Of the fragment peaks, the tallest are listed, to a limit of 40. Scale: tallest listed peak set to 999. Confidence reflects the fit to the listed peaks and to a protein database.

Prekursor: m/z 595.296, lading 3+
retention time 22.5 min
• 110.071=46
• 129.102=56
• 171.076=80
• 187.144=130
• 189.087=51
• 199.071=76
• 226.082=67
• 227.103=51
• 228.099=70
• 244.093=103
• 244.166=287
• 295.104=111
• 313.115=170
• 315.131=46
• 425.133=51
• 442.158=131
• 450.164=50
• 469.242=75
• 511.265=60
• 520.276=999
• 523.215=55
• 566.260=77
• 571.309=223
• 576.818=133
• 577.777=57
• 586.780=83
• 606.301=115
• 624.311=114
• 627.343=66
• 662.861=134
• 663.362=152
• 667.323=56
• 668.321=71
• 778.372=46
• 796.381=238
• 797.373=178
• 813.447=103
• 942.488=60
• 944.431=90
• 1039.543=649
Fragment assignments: y(2) +PK (244.166), y(5) +PTE (571.309), y(7) +NK (813.447), y(8) +E (942.488), y(9) +P (1039.543), y(9)^2+ (520.276), y(10)^2+ +I (576.818), y(11)^2+ +T (627.343), y(12)^2+ +A (662.861), y(1)-H2O (129.102), y(9)-H2O^2+ (511.265), b(2)-H2O (199.071), b(3)-H2O (313.115), b(4)-H2O (442.158), a(2) (189.087), internal NE-H2O (226.082), internal PE (227.103), internal NE (244.093), internal NEA (315.131), internal PENK (469.242), y(12)^2+ iso1 (663.362)
Candidates, best first: {"ESNEATIPENKPTEPK": "99%"}
Mods: none | Calculated monoisotopic mass: 1782.8636 Da | Share of listed intensity explained: 68% | Bond coverage: 8 of 15 | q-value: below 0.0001 | Neutral mass: 1782.866 Da | Residues the ladder does not order: E1-E4, N10-K11, P12-E14, P15-K16

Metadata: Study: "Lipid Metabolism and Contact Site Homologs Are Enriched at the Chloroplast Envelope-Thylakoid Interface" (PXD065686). Sampled organism(s): Lathyrus oleraceus. Sample details: material: chloroplast membrane fraction; extract: sucrose gradient membrane fraction, in-gel tryptic digest. Enzymatic digestion was performed using trypsin. Data were collected on Orbitrap Eclipse.